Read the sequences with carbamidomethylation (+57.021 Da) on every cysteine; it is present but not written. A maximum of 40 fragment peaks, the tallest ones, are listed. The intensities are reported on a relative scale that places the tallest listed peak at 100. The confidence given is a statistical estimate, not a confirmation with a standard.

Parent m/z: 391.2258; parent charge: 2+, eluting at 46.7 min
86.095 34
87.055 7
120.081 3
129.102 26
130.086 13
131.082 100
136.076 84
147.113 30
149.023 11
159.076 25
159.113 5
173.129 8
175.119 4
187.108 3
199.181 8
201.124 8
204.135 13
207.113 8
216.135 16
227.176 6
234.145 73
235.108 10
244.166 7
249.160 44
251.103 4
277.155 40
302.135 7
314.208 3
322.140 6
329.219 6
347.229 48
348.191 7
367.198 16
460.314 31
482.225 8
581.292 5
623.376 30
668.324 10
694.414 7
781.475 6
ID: SAYLLSK
Estimated confidence: 99%
Alternative assignments: nothing close
Modified residues: none
Calculated mass: 780.4382 Da
From protein: Pyruvate kinase C-terminal domain-containing protein (g.25097, A0A1B6ENR2)
Position in protein: 45-51
Measured neutral mass: 780.437 Da
Peak annotations: immonium L/I at 86.095 | y1-H2O at 129.102 | y1-NH3 at 130.086 | a2 at 131.082 | immonium Y at 136.076 | y1 at 147.113 | b2 at 159.076 | internal LS-CO at 173.129 | internal LL-CO at 199.181 | internal LS at 201.124 | internal AY-CO at 207.113 | y2-H2O at 216.135 | internal LL at 227.176 | y2 at 234.145 | internal AY at 235.108 | internal YL-CO at 249.160 | internal YL at 277.155 | internal LLS at 314.208 | b3 at 322.140 | y3-H2O at 329.219 | y3 at 347.229 | internal AYL at 348.191 | y4 at 460.314 | y5 at 623.376 | y6 at 694.414

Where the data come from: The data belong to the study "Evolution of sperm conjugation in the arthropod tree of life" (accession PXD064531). Experimental condition: organism: Cuerna striata; material: spermatostyles (pooled from several males); extract: SDS-PAGE gel slice, in-gel tryptic digest; fraction: gel slice 2. Proteins were proteolysed with trypsin. Measurements were performed with Orbitrap Fusion Lumos as the instrument.